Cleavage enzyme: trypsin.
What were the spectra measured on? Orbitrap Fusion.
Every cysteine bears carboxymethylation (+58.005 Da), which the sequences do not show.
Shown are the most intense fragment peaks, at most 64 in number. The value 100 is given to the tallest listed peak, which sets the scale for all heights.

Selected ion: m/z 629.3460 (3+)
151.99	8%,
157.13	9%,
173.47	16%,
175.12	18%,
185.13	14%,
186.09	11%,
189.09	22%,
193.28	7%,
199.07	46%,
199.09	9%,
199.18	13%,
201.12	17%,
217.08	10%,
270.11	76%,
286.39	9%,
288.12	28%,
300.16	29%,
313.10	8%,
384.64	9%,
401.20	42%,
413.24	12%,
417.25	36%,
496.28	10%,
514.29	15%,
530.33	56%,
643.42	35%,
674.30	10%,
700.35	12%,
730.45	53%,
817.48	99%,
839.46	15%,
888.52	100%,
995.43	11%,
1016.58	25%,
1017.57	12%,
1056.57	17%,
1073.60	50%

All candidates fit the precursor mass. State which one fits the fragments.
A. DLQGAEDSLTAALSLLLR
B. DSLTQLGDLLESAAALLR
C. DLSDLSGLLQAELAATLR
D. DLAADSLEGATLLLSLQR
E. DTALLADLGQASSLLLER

The peptide is DTALLADLGQASSLLLER (E). Ion types: b and y; matched: 1 for A, 2 for B, 1 for C, 2 for D and 14 for E.

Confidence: secure, 99%
Fragment matches: 175.12 -> y1, 417.25 -> y3, 530.33 -> y4, 643.42 -> y5, 730.45 -> y6, 817.48 -> y7, 888.52 -> y8, 1016.58 -> y9, 1073.60 -> y10, 217.08 -> b2, 288.12 -> b3, 401.20 -> b4, 514.29 -> b5, 700.35 -> b7, 1056.57 -> y10-NH3, 199.07 -> b2-H2O, 270.11 -> b3-H2O, 496.28 -> b5-H2O, 189.09 -> a2, 157.13 -> int(AL-CO), 185.13 -> int(AL), 186.09 -> int(GQ), 201.12 -> int(SL), 300.16 -> int(LAD), 413.24 -> int(LLAD)